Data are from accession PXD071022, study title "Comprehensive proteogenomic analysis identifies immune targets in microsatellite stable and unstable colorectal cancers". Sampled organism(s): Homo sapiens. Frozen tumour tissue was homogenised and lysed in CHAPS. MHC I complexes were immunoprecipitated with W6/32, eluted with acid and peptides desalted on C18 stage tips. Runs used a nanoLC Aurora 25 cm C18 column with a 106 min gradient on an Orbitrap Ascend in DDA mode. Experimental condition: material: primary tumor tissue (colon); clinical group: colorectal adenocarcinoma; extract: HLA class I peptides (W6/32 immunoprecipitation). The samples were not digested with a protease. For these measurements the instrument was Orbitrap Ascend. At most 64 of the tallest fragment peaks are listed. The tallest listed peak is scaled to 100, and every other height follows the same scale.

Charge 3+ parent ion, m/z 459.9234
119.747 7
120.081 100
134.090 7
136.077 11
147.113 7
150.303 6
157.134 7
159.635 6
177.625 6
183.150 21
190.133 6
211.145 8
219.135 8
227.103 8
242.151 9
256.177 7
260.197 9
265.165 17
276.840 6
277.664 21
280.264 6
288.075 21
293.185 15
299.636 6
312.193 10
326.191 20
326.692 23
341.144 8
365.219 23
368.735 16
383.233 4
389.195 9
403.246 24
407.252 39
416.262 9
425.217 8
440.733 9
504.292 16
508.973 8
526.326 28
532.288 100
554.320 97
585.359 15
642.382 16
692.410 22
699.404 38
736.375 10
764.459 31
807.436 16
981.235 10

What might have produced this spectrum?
{"RVFEFGGPEVLK": "99%"}

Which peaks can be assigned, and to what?
y1 (147.113), y2 (260.197), y5 (585.359), y5(2+) (293.185), y6 (642.382), y7 (699.404), b2 (256.177), b3 (403.246), b4 (532.288), b6 (736.375), b2-NH3(2+) (120.081), a4 (504.292), internal GGPE (341.144)

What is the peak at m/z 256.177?
m/z 256.177 corresponds to b2, i.e. the first 2 residues (RV), charge 1+.